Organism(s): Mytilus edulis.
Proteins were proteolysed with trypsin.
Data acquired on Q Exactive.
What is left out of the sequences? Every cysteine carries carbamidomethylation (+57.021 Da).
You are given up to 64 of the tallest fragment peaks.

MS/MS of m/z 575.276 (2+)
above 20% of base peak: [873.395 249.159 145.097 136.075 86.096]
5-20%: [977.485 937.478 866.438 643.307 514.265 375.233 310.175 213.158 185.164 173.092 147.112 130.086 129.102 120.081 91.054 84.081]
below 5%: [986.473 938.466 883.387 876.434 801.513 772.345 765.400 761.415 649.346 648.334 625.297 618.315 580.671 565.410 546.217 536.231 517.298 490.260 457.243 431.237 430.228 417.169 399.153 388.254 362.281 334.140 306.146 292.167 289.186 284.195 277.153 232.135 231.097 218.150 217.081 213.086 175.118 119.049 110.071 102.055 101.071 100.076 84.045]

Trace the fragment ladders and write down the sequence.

A precursor at m/z 575.276 with charge 2+ means a neutral mass of 1148.537 Da.

y ions: C-terminus first, starting mass water plus a proton (19.018):
y1 147.112: +128.094 = K
y2 310.175: +163.063 = Y
y3 457.243: +147.068 = F
y4 514.265: +57.022 = G
y5 643.307: +129.042 = E
y6 772.345: +129.038 = E
y7 873.395: +101.050 = T
y8 986.473: +113.078 = L/I
End of the y ladder to MH+: 163.07 = Y

Record: peptide YLTEEGFYK, matched; mass 1148.539 Da, calculated. The ladders do not distinguish L from I.

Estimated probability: 0.99
Identified fragments: immonium E-18 = 84.045, immonium K-17 = 84.081, immonium L/I = 86.096, immonium E = 102.055, immonium F = 120.081, y1-18 = 129.102, y1-17 = 130.086, immonium Y = 136.075, y1 = 147.112, int. TE-18 = 213.086, int. TE = 231.097, a2 = 249.159, b2 = 277.153, y2 = 310.175, int. EGF = 334.140, y3 = 457.243, y4 = 514.265, y5-18 = 625.297, y5 = 643.307, y6 = 772.345, y7 = 873.395, y8 = 986.473